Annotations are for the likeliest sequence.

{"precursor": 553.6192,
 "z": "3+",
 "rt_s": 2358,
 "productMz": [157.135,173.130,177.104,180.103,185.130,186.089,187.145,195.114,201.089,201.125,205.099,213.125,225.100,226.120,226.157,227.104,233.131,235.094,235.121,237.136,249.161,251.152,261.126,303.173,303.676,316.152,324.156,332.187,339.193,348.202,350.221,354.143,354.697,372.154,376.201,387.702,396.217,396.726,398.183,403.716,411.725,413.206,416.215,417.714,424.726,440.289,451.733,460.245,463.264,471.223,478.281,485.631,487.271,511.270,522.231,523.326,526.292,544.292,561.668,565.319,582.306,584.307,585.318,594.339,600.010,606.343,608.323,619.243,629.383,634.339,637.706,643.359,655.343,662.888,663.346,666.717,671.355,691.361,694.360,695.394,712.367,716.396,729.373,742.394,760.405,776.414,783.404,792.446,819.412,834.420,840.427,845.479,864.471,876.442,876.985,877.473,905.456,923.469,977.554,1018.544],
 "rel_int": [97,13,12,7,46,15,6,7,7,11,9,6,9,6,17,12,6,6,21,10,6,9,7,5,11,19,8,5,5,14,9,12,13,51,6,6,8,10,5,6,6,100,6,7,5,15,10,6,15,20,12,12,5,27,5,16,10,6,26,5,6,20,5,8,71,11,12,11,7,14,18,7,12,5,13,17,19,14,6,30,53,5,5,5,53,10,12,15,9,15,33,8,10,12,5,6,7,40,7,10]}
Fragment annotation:
y2 235.094
y3 372.154
y4 471.223
y5 584.307
y6 655.343
y7 712.367
y8 783.404
y9 840.427
b2 226.157
b5 487.271
b6 634.339
b7 691.361
b9 876.442
y3-H2O 354.143
y7-H2O 694.360
a6 606.343
int(GAG) 186.089
int(LVH) 350.221
Match: PKGFGFGQGAGALVHSE
Confidence: very high
Close rivals: none close
Modifications: none | Molecular formula: C75H111N21O22 | Calculated monoisotopic mass: 1657.8213 Da | Error: +8.7 ppm | Bond coverage: 12 of 16 | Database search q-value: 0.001 | Protein: Cysteine and glycine-rich protein 1 (CSRP1, P21291) | Order taken from the database: P1-K2, G3-G5, S16-E17

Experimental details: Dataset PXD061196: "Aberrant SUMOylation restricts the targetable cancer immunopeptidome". Sample origin: Homo sapiens. The experiment did not involve protease digestion of the sample. Recorded with HCD fragmentation (instrument: Q Exactive).